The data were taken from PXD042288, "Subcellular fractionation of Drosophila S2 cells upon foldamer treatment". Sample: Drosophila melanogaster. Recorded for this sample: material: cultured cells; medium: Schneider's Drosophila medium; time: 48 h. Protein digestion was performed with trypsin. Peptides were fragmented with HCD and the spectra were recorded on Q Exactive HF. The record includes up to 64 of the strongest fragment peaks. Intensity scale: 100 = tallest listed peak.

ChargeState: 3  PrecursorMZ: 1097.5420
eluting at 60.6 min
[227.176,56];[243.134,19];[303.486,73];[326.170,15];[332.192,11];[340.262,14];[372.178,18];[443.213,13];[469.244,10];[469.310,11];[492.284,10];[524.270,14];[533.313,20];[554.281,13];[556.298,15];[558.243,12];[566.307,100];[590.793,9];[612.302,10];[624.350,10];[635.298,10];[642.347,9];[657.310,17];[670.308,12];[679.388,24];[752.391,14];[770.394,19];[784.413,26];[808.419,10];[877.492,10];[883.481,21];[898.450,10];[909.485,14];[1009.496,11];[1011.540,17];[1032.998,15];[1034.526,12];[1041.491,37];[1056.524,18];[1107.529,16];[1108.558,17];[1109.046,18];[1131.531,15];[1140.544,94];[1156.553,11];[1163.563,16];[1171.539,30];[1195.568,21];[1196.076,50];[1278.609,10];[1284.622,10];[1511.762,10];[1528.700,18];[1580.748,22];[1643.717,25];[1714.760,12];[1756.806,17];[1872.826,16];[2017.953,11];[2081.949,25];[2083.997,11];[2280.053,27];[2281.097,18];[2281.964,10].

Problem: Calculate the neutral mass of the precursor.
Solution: 3289.604 Da = 3 × (m/z − 1.00728).

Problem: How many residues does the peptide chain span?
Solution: The peptide has 29 residues.

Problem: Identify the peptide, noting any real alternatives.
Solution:
* ILLEEADVQPTPLDLDDELDM[+15.9949]TELPHANK: 99%

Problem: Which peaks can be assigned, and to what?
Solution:
227.176 b2
243.134 internal LE
326.170 internal PLD
332.192 y3
340.262 b3
372.178 internal LEE
443.213 internal LEEA
469.244 y4
469.310 b4
524.270 internal PTPLD
554.281 internal PLDLD
566.307 y5
679.388 y6
784.413 b7
808.419 y7
883.481 b8
909.485 y8
1009.496 y18-CH4SO 2+
1011.540 b9
1041.491 y18 2+
1056.524 y9
1131.531 y20-H2O 2+
1140.544 y20 2+
1171.539 y10
1195.568 y21-H2O 2+
1196.076 y21-NH3 2+
1284.622 y11
1528.700 y13
1580.748 y28-NH3 2+
1643.717 y14
1756.806 y15
2081.949 y18
2280.053 y20

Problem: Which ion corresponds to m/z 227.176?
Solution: Assignment for m/z 227.176: b2, i.e. the first 2 residues (IL), charge 1+.

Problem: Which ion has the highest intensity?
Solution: The identity of the m/z 566.307 peak is y5: the last 5 residues (PHANK), charge 1+.

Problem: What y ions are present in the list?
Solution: y3, y4, y5, y6, y7, y8, y9, y10, y11, y13, y14, y15, y18 and y20.